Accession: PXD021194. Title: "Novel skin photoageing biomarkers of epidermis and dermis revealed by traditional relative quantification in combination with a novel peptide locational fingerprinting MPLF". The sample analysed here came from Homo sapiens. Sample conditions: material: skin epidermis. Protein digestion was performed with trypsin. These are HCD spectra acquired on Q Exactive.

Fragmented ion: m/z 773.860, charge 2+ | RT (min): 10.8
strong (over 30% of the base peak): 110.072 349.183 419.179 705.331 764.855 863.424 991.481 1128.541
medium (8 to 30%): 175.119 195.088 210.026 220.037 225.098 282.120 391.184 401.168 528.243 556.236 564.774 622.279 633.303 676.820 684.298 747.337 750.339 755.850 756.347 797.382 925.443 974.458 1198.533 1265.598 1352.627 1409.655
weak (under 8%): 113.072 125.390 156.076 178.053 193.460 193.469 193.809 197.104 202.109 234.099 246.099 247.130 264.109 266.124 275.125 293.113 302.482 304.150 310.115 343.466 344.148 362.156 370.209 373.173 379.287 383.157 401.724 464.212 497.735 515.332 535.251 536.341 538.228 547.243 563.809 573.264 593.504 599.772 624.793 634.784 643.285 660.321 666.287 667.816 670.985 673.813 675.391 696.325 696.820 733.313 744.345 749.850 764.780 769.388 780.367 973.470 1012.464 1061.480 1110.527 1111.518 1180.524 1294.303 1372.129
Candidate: HGSHHQLQSADSSR
Estimated confidence: 0.99
Mods: none
Molecular formula: C61H95N25O23
Calculated mass: 1545.7033 Da
Backbone bonds with an ion: 13 of 13
Source protein: Filaggrin (FLG, P20930)
Species: Homo sapiens
Fragment assignments: 175.119 (y1 +R), 349.183 (y3 +SS), 464.212 (y4 +D), 535.251 (y5 +A), 622.279 (y6 +S), 750.339 (y7 +Q), 863.424 (y8 +L), 991.481 (y9 +Q), 1128.541 (y10 +H), 564.774 (y10²⁺), 1265.598 (y11 +H), 633.303 (y11²⁺), 1352.627 (y12 +S), 676.820 (y12²⁺), 1409.655 (y13 +G), 705.331 (y13²⁺), 195.088 (b2 +HG), 282.120 (b3 +S), 419.179 (b4 +H), 556.236 (b5 +H), 684.298 (b6 +Q), 797.382 (b7 +L), 925.443 (b8 +Q), 1012.464 (b9 +S), 1198.533 (b11 +AD), 599.772 (b11²⁺), 643.285 (b12²⁺ +S), 733.313 (y7-NH3), 973.470 (y9-H2O), 974.458 (y9-NH3), 1110.527 (y10-H2O), 1111.518 (y10-NH3), 624.793 (y11-NH3²⁺), 667.816 (y12-H2O²⁺), 696.325 (y13-H2O²⁺), 696.820 (y13-NH3²⁺), 264.109 (b3-H2O), 401.168 (b4-H2O), 538.228 (b5-H2O), 666.287 (b6-H2O), 497.735 (b9-H2O²⁺), 1180.524 (b11-H2O), 391.184 (a4), 528.243 (a5), 769.388 (a7), 764.855 (precursor-H2O²⁺), 197.104 (internal SH-CO), 225.098 (internal SH), 247.130 (internal HH-CO), 266.124 (internal HQ), 275.125 (internal HH), 344.148 (internal SHH-H2O), 362.156 (internal SHH), 370.209 (internal QLQ), 110.072 (imm. H)